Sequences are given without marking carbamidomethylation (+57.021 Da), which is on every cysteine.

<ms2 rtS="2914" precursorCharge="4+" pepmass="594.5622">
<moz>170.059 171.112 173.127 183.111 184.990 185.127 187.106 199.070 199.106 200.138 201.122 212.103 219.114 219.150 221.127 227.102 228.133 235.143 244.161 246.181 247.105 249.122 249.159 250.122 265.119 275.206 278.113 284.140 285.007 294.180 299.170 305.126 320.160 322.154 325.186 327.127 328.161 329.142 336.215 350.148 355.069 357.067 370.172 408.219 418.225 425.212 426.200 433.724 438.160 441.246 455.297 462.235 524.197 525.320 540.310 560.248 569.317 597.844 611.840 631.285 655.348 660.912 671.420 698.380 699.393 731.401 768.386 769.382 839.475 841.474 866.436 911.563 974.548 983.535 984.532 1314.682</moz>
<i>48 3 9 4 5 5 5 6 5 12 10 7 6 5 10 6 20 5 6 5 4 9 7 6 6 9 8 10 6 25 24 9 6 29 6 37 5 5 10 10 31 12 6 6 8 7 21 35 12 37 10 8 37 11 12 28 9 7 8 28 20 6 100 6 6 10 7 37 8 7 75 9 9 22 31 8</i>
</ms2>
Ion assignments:
- 294.180: y2 +FK
- 441.246: y3 +F
- 221.127: y3++
- 540.310: y4 +V
- 655.348: y5 +D
- 769.382: y6 +N
- 866.436: y7 +P
- 433.724: y7++
- 455.297: b4
- 974.548: b8
- 611.840: b10++ +TF
- 425.212: y7-NH3++
- 325.186: b3-NH3
- 219.150: b4-H2O++
- 320.160: internal-TFA
- 327.127: internal-PND
- 329.142: internal-NDV
Putative peptide: KVNIKEVYTFASEPNDVFFK
Assignment confidence: 0.90
Other contenders: none found
Elemental formula: C112H167N25O32
Precursor mass error: -0.5 ppm
Bond coverage: 9 of 19
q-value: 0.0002
Protein: Collagen alpha-3(VI) chain (COL6A3, P12111)
Neutral mass: 2374.220 Da
Stretches of unproven order: K1-I4, K5-Y8, T9-F10, A11-E13, F19-K20

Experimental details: The biological source of the sample is Homo sapiens. Sample conditions: material: urine; time: within 72 hours of birth; extract: MStern Blotting tryptic digest. Digestion was done with trypsin. Acquisition details: instrument Q Exactive, fragmentation HCD.